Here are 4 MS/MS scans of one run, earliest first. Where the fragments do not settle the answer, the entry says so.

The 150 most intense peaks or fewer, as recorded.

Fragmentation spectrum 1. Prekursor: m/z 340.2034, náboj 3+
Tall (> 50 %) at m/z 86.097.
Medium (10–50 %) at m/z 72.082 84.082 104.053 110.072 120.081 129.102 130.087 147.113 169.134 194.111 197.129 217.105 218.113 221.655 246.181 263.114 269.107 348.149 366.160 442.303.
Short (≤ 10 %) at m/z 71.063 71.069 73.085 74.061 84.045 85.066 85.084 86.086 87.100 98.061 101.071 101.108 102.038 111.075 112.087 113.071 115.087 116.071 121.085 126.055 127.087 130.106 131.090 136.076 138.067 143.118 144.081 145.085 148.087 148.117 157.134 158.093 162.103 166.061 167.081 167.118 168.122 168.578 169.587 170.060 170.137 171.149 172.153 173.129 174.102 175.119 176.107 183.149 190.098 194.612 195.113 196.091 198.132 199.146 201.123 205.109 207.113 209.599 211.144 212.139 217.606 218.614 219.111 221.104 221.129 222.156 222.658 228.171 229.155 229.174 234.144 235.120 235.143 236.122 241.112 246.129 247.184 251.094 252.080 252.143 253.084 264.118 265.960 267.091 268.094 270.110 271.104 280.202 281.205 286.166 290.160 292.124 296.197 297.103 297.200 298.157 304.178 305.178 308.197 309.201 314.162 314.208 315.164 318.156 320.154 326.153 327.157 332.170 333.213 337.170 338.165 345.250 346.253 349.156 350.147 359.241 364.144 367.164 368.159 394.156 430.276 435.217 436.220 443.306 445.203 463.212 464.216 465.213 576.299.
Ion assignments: 72.082 = imm V; 73.085 = imm V isotope; 74.061 = y1 2+; 84.082 = imm K-NH3; 85.084 = imm K-NH3 isotope; 86.097 = imm L/I; 87.100 = imm L/I isotope; 101.108 = imm K; 104.053 = imm M; 110.072 = imm H; 111.075 = imm H isotope; 129.102 = y1-H2O; 130.087 = y1-NH3; 130.106 = y1-H2O isotope; 131.090 = y1-NH3 isotope; 147.113 = y1; 148.117 = y1 isotope; 167.118 = int. PP-CO; 168.122 = int. PP-CO isotope; 169.134 = int. PV-CO; 170.137 = int. PV-CO isotope; 171.149 = int. VV-CO; 172.153 = int. VV-CO isotope; 173.129 = y3 2+; 183.149 = int. PL-CO; 195.113 = int. PP; 197.129 = int. PV; 198.132 = int. PV isotope; 199.146 = int. VV; 211.144 = int. PL; 221.655 = y4 2+; 222.156 = y4 2+ isotope; 222.658 = y4 2+ 2nd isotope; 228.171 = y2-H2O; 229.155 = y2-NH3; 229.174 = y2-H2O isotope; 235.120 = int. HP; 236.122 = int. HP isotope; 241.112 = a2; 246.181 = y2; 247.184 = y2 isotope; 251.094 = b2-H2O; 269.107 = b2; 270.110 = b2 isotope; 296.197 = int. PVV; 297.200 = int. PVV isotope; 308.197 = int. PPL; 309.201 = int. PPL isotope; 332.170 = int. HPP; 338.165 = a3; 345.250 = y3; 346.253 = y3 isotope; 348.149 = b3-H2O; 349.156 = b3-H2O isotope; 366.160 = b3; 367.164 = b3 isotope; 435.217 = a4; 436.220 = a4 isotope; 442.303 = y4; 443.306 = y4 isotope; 445.203 = b4-H2O; 463.212 = b4; 464.216 = b4 isotope; 576.299 = b5
Peptide: MHPPLPVVK selected as M+1 (high, 99%)
Mods: none
Cleavages seen: 7 of 8
Measured neutral mass: 1017.588 Da (M+1 peak)
Order taken from the database: M1-H2

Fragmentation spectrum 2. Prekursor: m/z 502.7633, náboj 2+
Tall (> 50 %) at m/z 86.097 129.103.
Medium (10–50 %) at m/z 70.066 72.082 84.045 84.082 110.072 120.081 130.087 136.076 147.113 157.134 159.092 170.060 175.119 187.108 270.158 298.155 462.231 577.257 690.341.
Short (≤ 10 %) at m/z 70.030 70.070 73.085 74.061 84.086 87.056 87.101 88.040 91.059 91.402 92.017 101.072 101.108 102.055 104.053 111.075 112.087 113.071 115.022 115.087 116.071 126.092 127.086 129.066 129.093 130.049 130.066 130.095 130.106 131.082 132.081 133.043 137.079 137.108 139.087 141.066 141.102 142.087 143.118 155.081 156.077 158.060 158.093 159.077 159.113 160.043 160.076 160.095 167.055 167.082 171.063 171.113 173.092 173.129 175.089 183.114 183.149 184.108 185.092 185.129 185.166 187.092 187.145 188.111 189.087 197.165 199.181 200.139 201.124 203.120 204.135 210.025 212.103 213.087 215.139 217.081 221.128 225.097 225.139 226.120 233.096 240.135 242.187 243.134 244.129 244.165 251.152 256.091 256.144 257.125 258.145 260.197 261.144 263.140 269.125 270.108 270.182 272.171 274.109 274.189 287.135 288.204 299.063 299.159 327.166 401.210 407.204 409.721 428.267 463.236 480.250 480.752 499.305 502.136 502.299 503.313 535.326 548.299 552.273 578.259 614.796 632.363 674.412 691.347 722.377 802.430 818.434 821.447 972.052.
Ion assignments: 74.061 = imm T; 84.045 = imm E-H2O; 84.082 = imm K-NH3; 86.097 = imm L/I; 87.101 = imm L/I isotope; 88.040 = imm D; 101.108 = imm K; 102.055 = imm E; 112.087 = imm R-NH3; 158.093 = y1-NH3; 159.092 = imm W; 175.119 = y1; 287.135 = y2-NH3; 298.155 = b2-NH3; 299.159 = b2-NH3 isotope; 401.210 = y7-NH3 2+; 409.721 = y7 2+; 428.267 = b3; 462.231 = y4; 463.236 = y4 isotope; 577.257 = y5; 578.259 = y5 isotope; 690.341 = y6; 691.347 = y6 isotope; 818.434 = y7
Peptide: WKIDGTER (fairly high, 85%) / something else (very low, 15%)
Mods: none
Cleavages seen: 5 of 7
Measured neutral mass: 1003.512 Da
Order taken from the database: G5-E7

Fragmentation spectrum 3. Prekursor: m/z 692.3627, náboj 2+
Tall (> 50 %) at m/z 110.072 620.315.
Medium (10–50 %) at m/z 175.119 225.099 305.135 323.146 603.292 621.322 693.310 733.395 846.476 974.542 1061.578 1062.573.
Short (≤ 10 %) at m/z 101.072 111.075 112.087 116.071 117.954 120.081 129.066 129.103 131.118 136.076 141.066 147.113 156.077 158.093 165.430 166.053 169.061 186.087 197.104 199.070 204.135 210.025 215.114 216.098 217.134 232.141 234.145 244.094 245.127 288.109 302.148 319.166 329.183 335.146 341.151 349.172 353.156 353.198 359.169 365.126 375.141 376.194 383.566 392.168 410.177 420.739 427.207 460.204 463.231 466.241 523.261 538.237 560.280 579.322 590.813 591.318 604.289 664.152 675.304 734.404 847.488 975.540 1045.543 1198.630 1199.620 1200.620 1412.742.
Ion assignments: 101.072 = imm Q; 110.072 = imm H; 111.075 = imm H isotope; 112.087 = imm R-NH3; 120.081 = imm F; 158.093 = a2; 169.061 = b2-NH3; 175.119 = y1; 186.087 = b2; 197.104 = int. HS-CO; 215.114 = y2-NH3; 216.098 = int. SQ; 217.134 = int. PF-CO; 225.099 = int. HS; 232.141 = y2; 245.127 = int. PF; 302.148 = y3-NH3; 305.135 = b3-H2O; 323.146 = b3; 329.183 = int. SQL; 335.146 = int. QHS-H2O; 353.156 = int. QHS; 359.169 = y4-NH3; 376.194 = y4; 392.168 = b4-H2O; 410.177 = b4; 466.241 = int. HSQL; 523.261 = y5; 538.237 = b5; 590.813 = y11-H2O 2+; 591.318 = y11-H2O 2+ isotope; 603.292 = y6-NH3; 620.315 = y6; 621.322 = y6 isotope; 733.395 = y7; 734.404 = y7 isotope; 846.476 = y8; 974.542 = y9; 975.540 = y9 isotope; 1061.578 = y10; 1062.573 = y10 isotope; 1198.630 = y11
Peptide: GQHSQLLPFGSGR (medium, 75%) / something else (very low, 25%)
Measured neutral mass: 1382.711 Da

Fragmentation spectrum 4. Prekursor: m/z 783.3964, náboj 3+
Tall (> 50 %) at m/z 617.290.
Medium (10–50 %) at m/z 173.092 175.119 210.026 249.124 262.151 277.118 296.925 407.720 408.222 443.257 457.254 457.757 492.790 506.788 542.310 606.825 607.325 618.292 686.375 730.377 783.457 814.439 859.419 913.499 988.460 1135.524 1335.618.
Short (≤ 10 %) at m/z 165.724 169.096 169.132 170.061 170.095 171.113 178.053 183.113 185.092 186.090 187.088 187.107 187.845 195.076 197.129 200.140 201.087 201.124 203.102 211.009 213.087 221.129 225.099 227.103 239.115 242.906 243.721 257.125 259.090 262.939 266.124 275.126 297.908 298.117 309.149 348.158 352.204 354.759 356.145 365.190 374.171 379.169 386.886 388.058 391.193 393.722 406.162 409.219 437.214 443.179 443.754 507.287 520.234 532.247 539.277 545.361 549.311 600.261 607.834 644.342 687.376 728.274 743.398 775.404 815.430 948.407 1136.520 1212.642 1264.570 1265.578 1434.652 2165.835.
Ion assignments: 171.113 = b2; 173.092 = int. AE-CO; 175.119 = y1; 201.087 = int. AE; 227.103 = int. PE; 249.124 = int. EF-CO; 262.151 = y2; 266.124 = int. QH; 275.126 = int. HH; 277.118 = int. EF; 309.149 = y5 2+; 348.158 = int. AEF; 356.145 = int. PEE; 374.171 = y3-NH3; 391.193 = y3; 406.162 = int. EFE; 407.720 = b7 2+; 408.222 = b7 2+ isotope; 443.179 = int. PEES; 457.254 = b8 2+; 457.757 = b8 2+ isotope; 506.788 = b9 2+; 507.287 = b9 2+ isotope; 520.234 = y4; 542.310 = b10 2+; 549.311 = b5; 600.261 = y5-NH3; 606.825 = b11 2+; 607.325 = b11 2+ isotope; 617.290 = y5; 618.292 = y5 isotope; 686.375 = b6; 687.376 = b6 isotope; 730.377 = y6; 814.439 = b7; 859.419 = y7; 913.499 = b8; 988.460 = y8; 1135.524 = y9; 1136.520 = y9 isotope; 1212.642 = b11; 1264.570 = y10; 1265.578 = y10 isotope; 1335.618 = y11
Peptide: GILQHHQVVAEFEEIPEESR selected as M+1 (high, 99%)
Mods: none
Cleavages seen: 16 of 19
Measured neutral mass: 2347.167 Da (M+1 peak)
Order taken from the database: G1-I2, L3-H5

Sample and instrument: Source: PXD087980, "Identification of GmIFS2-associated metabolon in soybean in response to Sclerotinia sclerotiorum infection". Derived from Glycine max. The study looks for proteins that associate with soybean isoflavone synthase 2 (GmIFS2) in stems infected with Sclerotinia sclerotiorum, to characterise the isoflavonoid metabolon linked to glyceollin biosynthesis. GmIFS2-YFP transgenic plants were pulled down with anti-GFP beads and compared with wild-type extracts spiked with recombinant YFP, with three biological replicates per group. Digestion enzyme: trypsin. For these measurements the instrument was Q Exactive.